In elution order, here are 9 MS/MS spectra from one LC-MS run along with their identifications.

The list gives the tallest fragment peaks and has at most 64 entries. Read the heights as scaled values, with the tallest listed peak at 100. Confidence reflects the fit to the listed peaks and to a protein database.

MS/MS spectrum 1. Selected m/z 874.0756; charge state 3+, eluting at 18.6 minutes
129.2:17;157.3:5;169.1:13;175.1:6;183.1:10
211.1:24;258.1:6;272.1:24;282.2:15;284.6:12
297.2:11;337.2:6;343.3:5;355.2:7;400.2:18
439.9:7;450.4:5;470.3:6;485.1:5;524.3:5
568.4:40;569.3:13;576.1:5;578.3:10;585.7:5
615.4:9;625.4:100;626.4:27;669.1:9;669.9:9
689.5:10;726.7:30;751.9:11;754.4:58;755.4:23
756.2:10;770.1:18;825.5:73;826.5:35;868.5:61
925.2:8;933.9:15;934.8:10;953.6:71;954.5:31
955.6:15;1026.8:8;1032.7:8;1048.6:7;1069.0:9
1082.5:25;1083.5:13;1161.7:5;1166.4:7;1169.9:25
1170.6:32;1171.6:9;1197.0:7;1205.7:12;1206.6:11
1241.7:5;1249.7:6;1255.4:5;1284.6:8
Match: LPAPAKPEQDSDSDSEGAAEGPAGAPR
Confidence in the match: almost certain, 99%
Close rivals: none in contention
Modifications: none; Source protein: NFATC2-interacting protein (Nfatc2ip, O09130); Position in protein: 69-95
Peak assignments:
175.1: y1
272.1: y2
343.3: y3
400.2: y4
568.4: y6
625.4: y7
754.4: y8
825.5: y9
953.6: y11
1082.5: y12
585.7: y13²⁺
1284.6: y14
1205.7: y25²⁺
211.1: b2
282.2: b3
450.4: b5
578.3: b6
524.3: b10²⁺
1249.7: b12
669.1: b13²⁺
726.7: b14²⁺
770.1: b15²⁺
933.9: b19²⁺
925.2: b19-H2O²⁺
183.1: a2
1169.9: y24²⁺ or y13
868.5: p-H2O³⁺
569.3: y6+i
626.4: y7+i
755.4: y8+i
826.5: y9+i
954.5: y11+i
1083.5: y12+i

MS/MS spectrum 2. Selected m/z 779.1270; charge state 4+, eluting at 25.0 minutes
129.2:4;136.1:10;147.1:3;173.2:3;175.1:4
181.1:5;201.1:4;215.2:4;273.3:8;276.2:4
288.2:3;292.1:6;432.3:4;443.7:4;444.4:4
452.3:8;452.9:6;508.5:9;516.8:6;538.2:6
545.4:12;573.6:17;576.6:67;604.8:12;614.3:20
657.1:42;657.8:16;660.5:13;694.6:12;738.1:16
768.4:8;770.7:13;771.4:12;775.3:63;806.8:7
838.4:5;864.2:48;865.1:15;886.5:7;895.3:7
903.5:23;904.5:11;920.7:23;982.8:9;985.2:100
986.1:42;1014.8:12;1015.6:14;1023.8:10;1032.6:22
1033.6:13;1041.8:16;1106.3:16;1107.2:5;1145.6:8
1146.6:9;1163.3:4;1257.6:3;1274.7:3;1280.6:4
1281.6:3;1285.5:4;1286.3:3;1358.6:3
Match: STQREQREPHSFQDLEIENEDLREK
Confidence in the match: almost certain, 99%
Close rivals: none in contention
Modifications: none; Source protein: Uveal autoantigen with coiled-coil domains and ankyrin repeats (Uaca, Q8CGB3); Position in protein: 290-314
Peak assignments:
147.1: y1
276.2: y2
432.3: y3
545.4: y4
273.3: y4²⁺
660.5: y5
903.5: y7
452.3: y7²⁺
1032.6: y8
516.8: y8²⁺
1145.6: y9
573.6: y9²⁺
1274.7: y10
1015.6: b8
508.5: b8²⁺
864.2: b14²⁺
576.6: b14³⁺
920.7: b15²⁺
614.3: b15³⁺
985.2: b16²⁺
657.1: b16³⁺
1041.8: b17²⁺
1106.3: b18²⁺
1163.3: b19²⁺
1285.5: b21²⁺
129.2: y1-H2O
771.4: y6-H2O
1257.6: y10-NH3
694.6: y11²⁺ or y17-H2O³⁺
904.5: y7+i
1033.6: y8+i

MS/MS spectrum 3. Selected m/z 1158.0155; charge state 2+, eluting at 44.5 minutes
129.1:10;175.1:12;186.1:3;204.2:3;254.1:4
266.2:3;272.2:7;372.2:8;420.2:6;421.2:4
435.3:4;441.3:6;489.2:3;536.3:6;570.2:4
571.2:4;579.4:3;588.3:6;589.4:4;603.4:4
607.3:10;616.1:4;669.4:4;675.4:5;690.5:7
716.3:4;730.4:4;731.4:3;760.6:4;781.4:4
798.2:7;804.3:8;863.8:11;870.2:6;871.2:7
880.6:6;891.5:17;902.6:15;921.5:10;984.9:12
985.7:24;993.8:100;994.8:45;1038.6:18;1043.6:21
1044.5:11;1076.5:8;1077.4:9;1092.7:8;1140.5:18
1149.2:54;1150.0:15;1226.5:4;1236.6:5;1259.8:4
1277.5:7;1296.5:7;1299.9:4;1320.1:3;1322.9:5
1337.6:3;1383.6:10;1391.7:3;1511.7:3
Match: KGWSESEQSEEFGGGIATMER
Confidence in the match: almost certain, 99%
Close rivals: none in contention
Modifications: none; Source protein: LIM domain and actin-binding protein 1 (Lima1, Q9ERG0); Position in protein: 612-632
Peak assignments:
175.1: y1
435.3: y3
536.3: y4
607.3: y5
891.5: y9
1038.6: y10
1296.5: y12
1383.6: y13
1511.7: y14
186.1: b2
372.2: b3
588.3: b5
675.4: b6
804.3: b7
1277.5: b11
441.3: b4-H2O
570.2: b5-H2O
571.2: b5-NH3
1149.2: p-H2O²⁺

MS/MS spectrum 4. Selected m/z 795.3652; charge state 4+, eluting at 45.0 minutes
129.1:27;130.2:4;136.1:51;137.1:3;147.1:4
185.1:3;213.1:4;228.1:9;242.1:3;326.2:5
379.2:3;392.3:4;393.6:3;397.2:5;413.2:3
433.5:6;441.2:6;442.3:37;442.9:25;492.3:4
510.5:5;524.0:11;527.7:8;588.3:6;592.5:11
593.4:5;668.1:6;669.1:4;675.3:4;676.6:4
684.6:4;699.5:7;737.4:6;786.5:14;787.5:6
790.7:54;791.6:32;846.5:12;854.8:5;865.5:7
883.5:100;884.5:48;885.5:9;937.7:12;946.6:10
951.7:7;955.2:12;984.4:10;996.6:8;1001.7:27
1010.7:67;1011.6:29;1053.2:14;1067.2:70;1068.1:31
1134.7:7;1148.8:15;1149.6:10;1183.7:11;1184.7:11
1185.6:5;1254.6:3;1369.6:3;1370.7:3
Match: TSDHFSSMGSIDSLDHSSQLYPSGHLSSAK
Confidence in the match: highly likely, 90%
Close rivals: none in contention
Modifications: none; Source protein: Protein Shroom2 (Shroom2, A2ALU4); Position in protein: 168-197
Peak assignments:
147.1: y1
392.3: y4
699.5: y7
786.5: y8
883.5: y9
442.3: y9²⁺
524.0: y10²⁺
1369.6: y26²⁺
441.2: b4
588.3: b5
675.3: b6
946.6: b18²⁺
1010.7: b19²⁺
1067.2: b20²⁺
1148.8: b21²⁺
846.5: b24³⁺
129.1: y1-H2O
1134.7: y22-H2O²⁺
937.7: b18-H2O²⁺
1001.7: b19-H2O²⁺
413.2: a4
136.1: imm(Y)
787.5: y8+i
884.5: y9+i

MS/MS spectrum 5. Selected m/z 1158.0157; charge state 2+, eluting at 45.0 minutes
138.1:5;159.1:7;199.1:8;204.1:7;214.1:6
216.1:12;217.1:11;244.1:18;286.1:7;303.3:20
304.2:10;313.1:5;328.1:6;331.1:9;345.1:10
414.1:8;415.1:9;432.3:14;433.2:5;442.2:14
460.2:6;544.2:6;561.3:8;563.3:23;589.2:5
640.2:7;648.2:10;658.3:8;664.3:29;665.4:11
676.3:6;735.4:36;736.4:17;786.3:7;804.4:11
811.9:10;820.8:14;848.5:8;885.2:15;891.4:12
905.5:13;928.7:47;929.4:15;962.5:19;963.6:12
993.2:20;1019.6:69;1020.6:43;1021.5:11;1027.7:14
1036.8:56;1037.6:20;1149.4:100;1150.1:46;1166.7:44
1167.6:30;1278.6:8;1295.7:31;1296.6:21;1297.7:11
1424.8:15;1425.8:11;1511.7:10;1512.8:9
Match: GWSESEQSEEFGGGIATMERK
Confidence in the match: almost certain, 99%
Close rivals: none in contention
Modifications: none; Source protein: LIM domain and actin-binding protein 1 (Lima1, Q9ERG0); Position in protein: 613-633
Peak assignments:
303.3: y2
432.3: y3
563.3: y4
664.3: y5
735.4: y6
848.5: y7
905.5: y8
962.5: y9
1019.6: y10
1166.7: y11
1295.7: y12
1424.8: y13
1511.7: y14
820.8: y15²⁺
885.2: y16²⁺
928.7: y17²⁺
993.2: y18²⁺
1036.8: y19²⁺
244.1: b2
331.1: b3
460.2: b4
676.3: b6
804.4: b7
891.4: b8
1027.7: y19-H2O²⁺
313.1: b3-H2O
442.2: b4-H2O
658.3: b6-H2O
786.3: b7-H2O
216.1: a2
648.2: a6
1278.6: y12-NH3 or b11-H2O
159.1: imm(W)
433.2: y3+i
665.4: y5+i
736.4: y6+i
963.6: y9+i
1020.6: y10+i
1167.6: y11+i
1296.6: y12+i
1425.8: y13+i
1512.8: y14+i

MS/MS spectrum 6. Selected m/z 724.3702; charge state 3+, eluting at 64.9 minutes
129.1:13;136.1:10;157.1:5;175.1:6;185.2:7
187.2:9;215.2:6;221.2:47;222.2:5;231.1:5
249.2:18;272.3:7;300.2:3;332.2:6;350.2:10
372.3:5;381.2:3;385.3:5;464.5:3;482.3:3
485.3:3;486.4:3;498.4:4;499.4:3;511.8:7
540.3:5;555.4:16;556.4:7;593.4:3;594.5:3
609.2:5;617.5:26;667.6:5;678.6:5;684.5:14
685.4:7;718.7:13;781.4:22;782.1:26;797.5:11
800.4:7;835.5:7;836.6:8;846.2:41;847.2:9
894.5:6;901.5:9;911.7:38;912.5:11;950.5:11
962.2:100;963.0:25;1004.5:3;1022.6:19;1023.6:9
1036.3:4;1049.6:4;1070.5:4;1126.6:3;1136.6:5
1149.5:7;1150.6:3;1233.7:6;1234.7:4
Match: TFTMEGGPRGDPQLEGLIPR
Confidence in the match: almost certain, 99%
Close rivals: none in contention
Modifications: none; Source protein: Kinesin-like protein KIFC1 (Kifc1, Q9QWT9); Position in protein: 418-437
Peak assignments:
175.1: y1
272.3: y2
385.3: y3
498.4: y4
555.4: y5
684.5: y6
797.5: y7
1022.6: y9
511.8: y9²⁺
781.4: y15²⁺
846.2: y16²⁺
911.7: y17²⁺
962.2: y18²⁺
249.2: b2
350.2: b3
1149.5: b11
950.5: b18²⁺
231.1: b2-H2O
332.2: b3-H2O
221.2: a2
718.7: p-H2O³⁺
556.4: y5+i
685.4: y6+i
1023.6: y9+i
1150.6: b11+i

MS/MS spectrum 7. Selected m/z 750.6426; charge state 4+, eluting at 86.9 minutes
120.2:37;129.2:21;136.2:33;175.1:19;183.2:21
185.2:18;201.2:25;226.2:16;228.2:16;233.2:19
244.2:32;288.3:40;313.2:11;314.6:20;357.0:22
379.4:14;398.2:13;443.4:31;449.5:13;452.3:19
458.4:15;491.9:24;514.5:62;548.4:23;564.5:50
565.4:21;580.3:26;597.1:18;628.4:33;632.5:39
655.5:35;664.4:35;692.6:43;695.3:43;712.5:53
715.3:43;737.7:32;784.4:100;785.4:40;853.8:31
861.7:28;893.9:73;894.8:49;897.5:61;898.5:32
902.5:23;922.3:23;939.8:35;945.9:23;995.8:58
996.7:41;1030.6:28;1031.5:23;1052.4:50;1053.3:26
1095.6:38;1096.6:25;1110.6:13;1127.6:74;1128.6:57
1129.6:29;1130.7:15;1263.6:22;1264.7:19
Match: AGVLAHLEEERDLKITDVIIGFQACCR
Confidence in the match: highly likely, 90%
Close rivals: none in contention
Modifications: none; Source protein: Myosin-9 (Myh9, Q8VDD5); Position in protein: 765-791
Peak assignments:
175.1: y1
452.3: y4
580.3: y5
784.4: y7
897.5: y8
449.5: y8²⁺
129.2: b2
228.2: b3
945.9: b17²⁺
995.8: b18²⁺
664.4: b18³⁺
1052.4: b19²⁺
902.5: b9-H2O
313.2: a4
120.2: imm(F)
785.4: y7+i
898.5: y8+i

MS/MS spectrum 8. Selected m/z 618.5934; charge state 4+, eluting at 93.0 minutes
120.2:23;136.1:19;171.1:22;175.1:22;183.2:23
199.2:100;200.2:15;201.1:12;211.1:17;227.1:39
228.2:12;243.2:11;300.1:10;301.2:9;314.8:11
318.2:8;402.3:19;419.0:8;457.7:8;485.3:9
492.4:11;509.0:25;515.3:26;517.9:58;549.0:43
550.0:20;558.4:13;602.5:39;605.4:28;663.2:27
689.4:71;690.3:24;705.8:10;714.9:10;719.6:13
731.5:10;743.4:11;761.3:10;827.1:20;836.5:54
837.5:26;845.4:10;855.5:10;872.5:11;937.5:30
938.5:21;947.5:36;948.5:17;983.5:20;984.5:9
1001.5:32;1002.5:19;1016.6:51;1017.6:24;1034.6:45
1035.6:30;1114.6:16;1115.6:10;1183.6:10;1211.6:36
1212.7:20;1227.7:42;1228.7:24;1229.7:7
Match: LLEGEESRISLPLPTFSSLNLR
Confidence in the match: almost certain, 99%
Close rivals: none in contention
Modifications: none; Source protein: Vimentin (Vim, P20152); Position in protein: 403-424
Peak assignments:
175.1: y1
402.3: y3
515.3: y4
602.5: y5
689.4: y6
836.5: y7
419.0: y7²⁺
937.5: y8
1034.6: y9
517.9: y9²⁺
227.1: b2
457.7: b8²⁺
1114.6: b10
1227.7: b11
663.2: b12²⁺
719.6: b13²⁺
1016.6: y9-H2O
605.4: b11-H2O²⁺
199.2: a2
120.2: imm(F)
690.3: y6+i
837.5: y7+i
938.5: y8+i
1115.6: b10+i
1228.7: b11+i

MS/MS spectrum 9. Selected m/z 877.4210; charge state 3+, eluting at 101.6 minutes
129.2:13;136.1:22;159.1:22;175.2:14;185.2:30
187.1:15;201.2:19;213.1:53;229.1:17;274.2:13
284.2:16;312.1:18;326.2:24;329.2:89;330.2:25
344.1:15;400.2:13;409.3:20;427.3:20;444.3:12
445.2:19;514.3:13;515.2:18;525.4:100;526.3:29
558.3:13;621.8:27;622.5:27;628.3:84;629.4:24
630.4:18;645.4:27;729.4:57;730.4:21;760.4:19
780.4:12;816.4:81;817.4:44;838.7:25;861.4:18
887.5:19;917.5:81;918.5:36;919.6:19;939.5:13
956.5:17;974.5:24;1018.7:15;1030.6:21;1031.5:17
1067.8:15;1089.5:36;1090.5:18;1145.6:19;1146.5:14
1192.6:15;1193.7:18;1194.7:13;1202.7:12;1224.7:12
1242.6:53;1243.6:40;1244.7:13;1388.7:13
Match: SGSWNLDTLDIDAPDLTSTCPVPGR
Confidence in the match: almost certain, 99%
Close rivals: none in contention
Modifications: none; Source protein: E3 ubiquitin-protein ligase TRIM21 (Trim21, Q62191); Position in protein: 258-282
Peak assignments:
175.2: y1
329.2: y3
525.4: y5
628.3: y6
729.4: y7
816.4: y8
917.5: y9
1030.6: y10
1145.6: y11
1242.6: y12
621.8: y12²⁺
645.4: b6
760.4: b7
861.4: b8
974.5: b9
1089.5: b10
1202.7: b11
1388.7: b13
1224.7: y12-H2O
400.2: b4-H2O
514.3: b5-H2O
515.2: b5-NH3
956.5: b9-H2O
159.1: imm(W)
526.3: y5+i
629.4: y6+i
730.4: y7+i
817.4: y8+i
918.5: y9+i
1031.5: y10+i
1090.5: b10+i
1146.5: y11+i

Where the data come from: organism=Mus musculus. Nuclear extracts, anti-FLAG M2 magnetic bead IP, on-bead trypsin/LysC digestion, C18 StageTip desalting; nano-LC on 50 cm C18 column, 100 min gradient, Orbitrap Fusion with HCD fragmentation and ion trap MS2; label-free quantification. The sample: strain: TX1072 female embryonic stem cell line or derived clone; material: embryonic stem cell nuclear extract; extract: anti-FLAG immunoprecipitation, on-bead digest. Digest: trypsin. For these measurements the instrument was Orbitrap Fusion and fragmentation was done by HCD. Low-resolution MS/MS; allow 0.5 m/z on fragment masses.